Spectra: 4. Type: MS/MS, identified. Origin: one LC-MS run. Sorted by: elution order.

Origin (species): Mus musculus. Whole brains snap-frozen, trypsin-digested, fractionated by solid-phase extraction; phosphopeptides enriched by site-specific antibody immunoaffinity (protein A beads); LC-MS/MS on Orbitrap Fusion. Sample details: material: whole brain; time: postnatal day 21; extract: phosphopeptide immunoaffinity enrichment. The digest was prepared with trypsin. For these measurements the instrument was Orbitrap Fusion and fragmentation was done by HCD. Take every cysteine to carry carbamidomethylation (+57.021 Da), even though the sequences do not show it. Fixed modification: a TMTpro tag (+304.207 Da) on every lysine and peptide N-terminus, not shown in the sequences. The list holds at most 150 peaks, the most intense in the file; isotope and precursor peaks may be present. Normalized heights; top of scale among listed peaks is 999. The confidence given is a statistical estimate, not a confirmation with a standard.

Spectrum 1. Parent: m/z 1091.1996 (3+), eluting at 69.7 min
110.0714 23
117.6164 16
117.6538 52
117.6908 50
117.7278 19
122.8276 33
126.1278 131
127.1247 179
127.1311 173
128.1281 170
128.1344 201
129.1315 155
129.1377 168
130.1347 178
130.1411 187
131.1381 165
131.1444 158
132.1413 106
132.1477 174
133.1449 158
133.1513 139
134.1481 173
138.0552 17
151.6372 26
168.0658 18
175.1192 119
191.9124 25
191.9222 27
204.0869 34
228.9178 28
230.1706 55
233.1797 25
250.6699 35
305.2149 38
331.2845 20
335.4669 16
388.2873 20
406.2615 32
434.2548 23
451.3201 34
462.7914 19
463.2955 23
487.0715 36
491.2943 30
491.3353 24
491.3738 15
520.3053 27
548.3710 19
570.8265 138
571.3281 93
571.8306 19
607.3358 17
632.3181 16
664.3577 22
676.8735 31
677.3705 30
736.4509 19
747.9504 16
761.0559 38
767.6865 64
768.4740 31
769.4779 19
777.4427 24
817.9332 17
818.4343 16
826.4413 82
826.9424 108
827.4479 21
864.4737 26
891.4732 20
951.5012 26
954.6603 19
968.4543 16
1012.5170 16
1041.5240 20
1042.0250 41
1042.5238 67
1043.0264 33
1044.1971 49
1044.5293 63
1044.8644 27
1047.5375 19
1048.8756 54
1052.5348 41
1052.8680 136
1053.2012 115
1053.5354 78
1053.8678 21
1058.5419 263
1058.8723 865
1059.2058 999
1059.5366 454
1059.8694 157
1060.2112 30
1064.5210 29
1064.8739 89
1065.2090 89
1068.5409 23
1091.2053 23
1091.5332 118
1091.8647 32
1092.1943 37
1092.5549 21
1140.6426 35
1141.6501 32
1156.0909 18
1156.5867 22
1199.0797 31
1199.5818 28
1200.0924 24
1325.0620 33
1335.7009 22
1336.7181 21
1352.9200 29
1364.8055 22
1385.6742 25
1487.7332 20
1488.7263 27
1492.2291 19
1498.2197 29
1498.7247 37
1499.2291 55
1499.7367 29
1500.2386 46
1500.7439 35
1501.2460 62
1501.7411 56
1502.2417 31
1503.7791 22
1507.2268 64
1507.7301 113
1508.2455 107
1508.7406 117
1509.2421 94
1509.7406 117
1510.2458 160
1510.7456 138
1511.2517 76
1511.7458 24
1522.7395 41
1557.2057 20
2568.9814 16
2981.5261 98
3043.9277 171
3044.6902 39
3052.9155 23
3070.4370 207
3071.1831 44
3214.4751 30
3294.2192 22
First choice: TNSGISSAS(ph)GGSTEPTTPDSERPAQALLR [85%]; or TNSGISS(ph)ASGGSTEPTTPDSERPAQALLR [10%]
The doubt is over which residue is modified.
PTMs: phosphorylation on S9
Theoretical neutral mass: 3270.5690 Da
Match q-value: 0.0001
Precursor neutral mass: 3270.577 Da
Ion assignments for the first candidate: 126.1278: reporter, 127.1247: reporter, 127.1311: reporter, 128.1281: reporter, 128.1344: reporter, 129.1315: reporter, 129.1377: reporter, 130.1347: reporter, 130.1411: reporter, 131.1381: reporter, 131.1444: reporter, 132.1413: reporter, 132.1477: reporter, 133.1449: reporter, 133.1513: reporter, 134.1481: reporter, 175.1192: y1, 305.2149: tag ion, 406.2615: b1, 462.7914: y8²⁺, 520.3053: b2, 570.8265: y10²⁺, 571.3281: y10²⁺ isotope, 571.8306: y10²⁺ 2nd isotope, 607.3358: b3, 664.3577: b4, 676.8735: y12²⁺, 677.3705: y12²⁺ isotope, 768.4740: y7, 769.4779: y7 isotope, 777.4427: b5, 817.9332: y15-NH3²⁺, 818.4343: y15-NH3²⁺ isotope, 826.4413: y15²⁺, 826.9424: y15²⁺ isotope, 827.4479: y15²⁺ 2nd isotope, 864.4737: b6, 951.5012: b7, 1042.0250: y20²⁺, 1042.5238: y20²⁺ isotope, 1043.0264: y20²⁺ 2nd isotope, 1058.5419: p-H3PO4³⁺, 1058.8723: p-H3PO4³⁺ isotope, 1059.2058: p-H3PO4³⁺ 2nd isotope, 1059.5366: p-H3PO4³⁺ 3rd isotope, 1140.6426: y10, 1141.6501: y10 isotope, 1199.0797: y24-H3PO4²⁺, 1199.5818: y24-H3PO4²⁺ isotope, 1200.0924: y24-H3PO4²⁺ 2nd isotope, 1335.7009: y12-NH3, 1522.7395: b14-H3PO4

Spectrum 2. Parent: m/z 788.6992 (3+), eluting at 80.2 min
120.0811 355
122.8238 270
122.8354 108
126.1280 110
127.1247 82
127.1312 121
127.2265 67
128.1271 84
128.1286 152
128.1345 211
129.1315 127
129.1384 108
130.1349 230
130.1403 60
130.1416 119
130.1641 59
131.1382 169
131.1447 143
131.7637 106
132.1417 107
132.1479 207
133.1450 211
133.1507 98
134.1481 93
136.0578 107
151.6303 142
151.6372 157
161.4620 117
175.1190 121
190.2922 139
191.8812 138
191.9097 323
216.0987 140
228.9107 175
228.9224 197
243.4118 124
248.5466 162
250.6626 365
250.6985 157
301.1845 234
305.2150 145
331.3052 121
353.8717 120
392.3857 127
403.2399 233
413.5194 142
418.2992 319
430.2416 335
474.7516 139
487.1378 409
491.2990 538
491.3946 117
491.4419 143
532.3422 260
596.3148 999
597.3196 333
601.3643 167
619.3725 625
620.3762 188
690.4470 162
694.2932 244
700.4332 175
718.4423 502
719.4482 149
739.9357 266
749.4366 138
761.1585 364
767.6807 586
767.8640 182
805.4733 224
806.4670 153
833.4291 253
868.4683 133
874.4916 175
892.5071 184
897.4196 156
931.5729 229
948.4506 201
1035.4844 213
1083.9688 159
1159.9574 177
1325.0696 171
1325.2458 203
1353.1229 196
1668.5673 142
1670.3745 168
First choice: INSVSSQFSDGPM(ox)PS(ph)PSAR [95%]
PTMs: oxidation on M13 and phosphorylation on S15
Theoretical neutral mass: 2363.0789 Da
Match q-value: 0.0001
Precursor neutral mass: 2363.076 Da
Ion assignments: 120.0811: immonium F, 126.1280: reporter, 127.1247: reporter, 127.1312: reporter, 128.1271: reporter, 128.1286: reporter, 128.1345: reporter, 129.1315: reporter, 129.1384: reporter, 130.1349: reporter, 130.1403: reporter, 130.1416: reporter, 131.1382: reporter, 131.1447: reporter, 132.1417: reporter, 132.1479: reporter, 133.1450: reporter, 133.1507: reporter, 134.1481: reporter, 175.1190: y1, 305.2150: tag ion, 418.2992: b1, 430.2416: y4, 532.3422: b2, 596.3148: y6-H3PO4, 597.3196: y6-H3PO4 isotope, 601.3643: b3-H2O, 619.3725: b3, 620.3762: b3 isotope, 690.4470: a4, 694.2932: y6, 700.4332: b4-H2O, 718.4423: b4, 719.4482: b4 isotope, 805.4733: b5, 874.4916: b6-H2O, 892.5071: b6, 897.4196: y9-H3PO4

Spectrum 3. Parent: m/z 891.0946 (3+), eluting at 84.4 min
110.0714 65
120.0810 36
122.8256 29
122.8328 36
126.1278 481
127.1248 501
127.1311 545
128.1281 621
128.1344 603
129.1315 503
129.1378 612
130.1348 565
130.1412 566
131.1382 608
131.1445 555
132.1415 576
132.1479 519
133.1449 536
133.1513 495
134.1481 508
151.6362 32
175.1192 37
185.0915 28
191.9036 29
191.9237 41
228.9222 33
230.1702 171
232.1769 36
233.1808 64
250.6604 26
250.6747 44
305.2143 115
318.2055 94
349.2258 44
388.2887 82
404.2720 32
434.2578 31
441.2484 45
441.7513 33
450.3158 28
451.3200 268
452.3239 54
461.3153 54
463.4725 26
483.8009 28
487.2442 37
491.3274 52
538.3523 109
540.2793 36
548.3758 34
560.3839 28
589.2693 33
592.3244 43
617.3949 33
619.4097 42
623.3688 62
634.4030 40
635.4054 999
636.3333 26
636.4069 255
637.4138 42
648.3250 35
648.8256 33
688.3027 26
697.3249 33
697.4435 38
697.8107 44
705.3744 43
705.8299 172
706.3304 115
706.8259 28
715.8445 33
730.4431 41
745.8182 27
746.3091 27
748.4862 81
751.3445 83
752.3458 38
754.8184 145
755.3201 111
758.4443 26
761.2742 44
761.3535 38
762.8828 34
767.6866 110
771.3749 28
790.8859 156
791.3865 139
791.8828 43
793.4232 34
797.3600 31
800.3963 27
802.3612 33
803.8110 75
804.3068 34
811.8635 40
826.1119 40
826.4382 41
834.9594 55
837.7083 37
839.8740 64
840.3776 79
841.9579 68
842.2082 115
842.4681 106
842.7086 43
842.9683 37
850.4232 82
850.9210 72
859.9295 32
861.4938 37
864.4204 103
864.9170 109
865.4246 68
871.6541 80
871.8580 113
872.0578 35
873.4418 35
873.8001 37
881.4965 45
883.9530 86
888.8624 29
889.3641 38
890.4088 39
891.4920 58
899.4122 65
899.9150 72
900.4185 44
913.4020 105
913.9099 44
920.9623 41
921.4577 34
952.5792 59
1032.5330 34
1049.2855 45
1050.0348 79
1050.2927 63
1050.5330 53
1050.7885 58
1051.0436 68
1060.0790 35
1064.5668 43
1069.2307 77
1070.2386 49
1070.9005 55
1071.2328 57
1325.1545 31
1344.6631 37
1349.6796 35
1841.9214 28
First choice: RVHS(ph)DS(ph)ETDDIGFIPSK [95%]; or RVHS(ph)DSET(ph)DDIGFIPSK [5%]
The doubt is over which residue is modified.
PTMs: phosphorylation on S4 and phosphorylation on S6
Theoretical neutral mass: 2670.2589 Da
Precursor neutral mass: 2670.262 Da
Ion assignments for the first candidate: 110.0714: immonium H, 120.0810: immonium F, 126.1278: reporter, 127.1248: reporter, 127.1311: reporter, 128.1281: reporter, 128.1344: reporter, 129.1315: reporter, 129.1378: reporter, 130.1348: reporter, 130.1412: reporter, 131.1382: reporter, 131.1445: reporter, 132.1415: reporter, 132.1479: reporter, 133.1449: reporter, 133.1513: reporter, 134.1481: reporter, 305.2143: tag ion, 318.2055: y3²⁺, 349.2258: b3²⁺, 441.2484: b5-H3PO4²⁺, 441.7513: b5-H3PO4²⁺ isotope, 451.3200: y1, 452.3239: y1 isotope, 461.3153: b1, 538.3523: y2, 560.3839: b2, 589.2693: b7-H3PO4²⁺, 617.3949: y3-H2O, 635.4054: y3, 636.4069: y3 isotope, 637.4138: y3 2nd isotope, 697.4435: b3, 748.4862: y4, 754.8184: b10-H3PO4²⁺, 755.3201: b10-H3PO4²⁺ isotope, 803.8110: b10²⁺, 804.3068: b10²⁺ isotope, 839.8740: b12-H3PO4²⁺, 840.3776: b12-H3PO4²⁺ isotope, 881.4965: b5-H3PO4, 888.8624: b12²⁺, 889.3641: b12²⁺ isotope, 913.4020: b13-H3PO4²⁺, 913.9099: b13-H3PO4²⁺ isotope, 952.5792: y6

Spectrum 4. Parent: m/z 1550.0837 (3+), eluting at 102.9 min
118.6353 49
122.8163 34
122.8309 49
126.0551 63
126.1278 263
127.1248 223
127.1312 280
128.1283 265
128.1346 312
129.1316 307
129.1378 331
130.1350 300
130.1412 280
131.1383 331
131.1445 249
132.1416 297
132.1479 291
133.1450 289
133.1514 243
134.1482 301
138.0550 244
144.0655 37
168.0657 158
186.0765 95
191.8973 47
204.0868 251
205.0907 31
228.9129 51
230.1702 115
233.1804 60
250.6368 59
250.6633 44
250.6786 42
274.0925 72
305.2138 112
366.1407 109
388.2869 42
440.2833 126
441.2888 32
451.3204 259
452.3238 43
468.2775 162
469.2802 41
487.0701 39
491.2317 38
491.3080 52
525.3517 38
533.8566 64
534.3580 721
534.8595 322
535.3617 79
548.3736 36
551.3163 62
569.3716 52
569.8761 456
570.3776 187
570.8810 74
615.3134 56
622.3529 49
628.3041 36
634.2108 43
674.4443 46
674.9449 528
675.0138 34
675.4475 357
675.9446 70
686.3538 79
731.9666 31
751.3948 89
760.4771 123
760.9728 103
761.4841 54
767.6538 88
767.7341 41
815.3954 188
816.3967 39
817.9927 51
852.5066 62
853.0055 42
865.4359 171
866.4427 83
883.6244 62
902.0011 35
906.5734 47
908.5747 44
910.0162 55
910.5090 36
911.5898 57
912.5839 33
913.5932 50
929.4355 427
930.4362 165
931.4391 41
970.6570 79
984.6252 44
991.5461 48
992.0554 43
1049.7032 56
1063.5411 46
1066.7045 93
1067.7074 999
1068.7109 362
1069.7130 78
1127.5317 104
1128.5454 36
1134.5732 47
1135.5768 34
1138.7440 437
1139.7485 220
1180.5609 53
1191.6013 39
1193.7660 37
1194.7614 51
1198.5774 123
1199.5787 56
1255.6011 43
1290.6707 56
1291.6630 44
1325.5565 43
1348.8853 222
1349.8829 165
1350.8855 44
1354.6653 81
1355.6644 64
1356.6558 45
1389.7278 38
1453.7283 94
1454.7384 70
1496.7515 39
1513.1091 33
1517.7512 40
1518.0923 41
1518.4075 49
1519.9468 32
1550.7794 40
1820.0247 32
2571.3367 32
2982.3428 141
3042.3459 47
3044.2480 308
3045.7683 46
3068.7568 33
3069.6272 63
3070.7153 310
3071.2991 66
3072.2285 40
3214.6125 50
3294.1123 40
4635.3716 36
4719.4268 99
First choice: YM(ox)AENPTAGVVQEEEEDNLEYDS(ph)DGNPIAPSKK [99%]
PTMs: oxidation on M2 and phosphorylation on S23
Theoretical neutral mass: 4647.2033 Da
Precursor neutral mass: 4647.229 Da
Ion assignments: 126.1278: reporter, 127.1248: reporter, 127.1312: reporter, 128.1283: reporter, 128.1346: reporter, 129.1316: reporter, 129.1378: reporter, 130.1350: reporter, 130.1412: reporter, 131.1383: reporter, 131.1445: reporter, 132.1416: reporter, 132.1479: reporter, 133.1450: reporter, 133.1514: reporter, 134.1482: reporter, 305.2138: tag ion, 440.2833: a1, 441.2888: a1 isotope, 451.3204: y1, 452.3238: y1 isotope, 468.2775: b1, 469.2802: b1 isotope, 525.3517: y4-H2O²⁺, 534.3580: y4²⁺, 534.8595: y4²⁺ isotope, 535.3617: y4²⁺ 2nd isotope, 551.3163: b2-CH4SO, 569.8761: y5²⁺, 570.3776: y5²⁺ isotope, 570.8810: y5²⁺ 2nd isotope, 615.3134: b2, 622.3529: b3-CH4SO, 674.9449: y7²⁺, 675.4475: y7²⁺ isotope, 675.9446: y7²⁺ 2nd isotope, 686.3538: b3, 731.9666: y8²⁺, 751.3948: b4-CH4SO, 760.4771: y9²⁺, 760.9728: y9²⁺ isotope, 815.3954: b4, 816.3967: b4 isotope, 817.9927: y10²⁺, 852.5066: y11-H3PO4²⁺, 853.0055: y11-H3PO4²⁺ isotope, 865.4359: b5-CH4SO, 866.4427: b5-CH4SO isotope, 883.6244: y2, 910.0162: y12-H3PO4²⁺, 929.4355: b5, 930.4362: b5 isotope, 931.4391: b5 2nd isotope, 970.6570: y3, 991.5461: y13-H3PO4²⁺, 992.0554: y13-H3PO4²⁺ isotope, 1049.7032: y4-H2O, 1063.5411: b7-CH4SO, 1067.7074: y4, 1068.7109: y4 isotope, 1069.7130: y4 2nd isotope, 1127.5317: b7, 1134.5732: b8-CH4SO, 1135.5768: b8-CH4SO isotope, 1138.7440: y5, 1139.7485: y5 isotope, 1180.5609: b8-H2O, 1191.6013: b9-CH4SO, 1198.5774: b8, 1199.5787: b8 isotope, 1255.6011: b9, 1290.6707: b10-CH4SO, 1291.6630: b10-CH4SO isotope, 1348.8853: y7, 1349.8829: y7 isotope, 1350.8855: y7 2nd isotope, 1354.6653: b10, 1355.6644: b10 isotope, 1389.7278: b11-CH4SO, 1453.7283: b11, 1454.7384: b11 isotope, 1519.9468: y9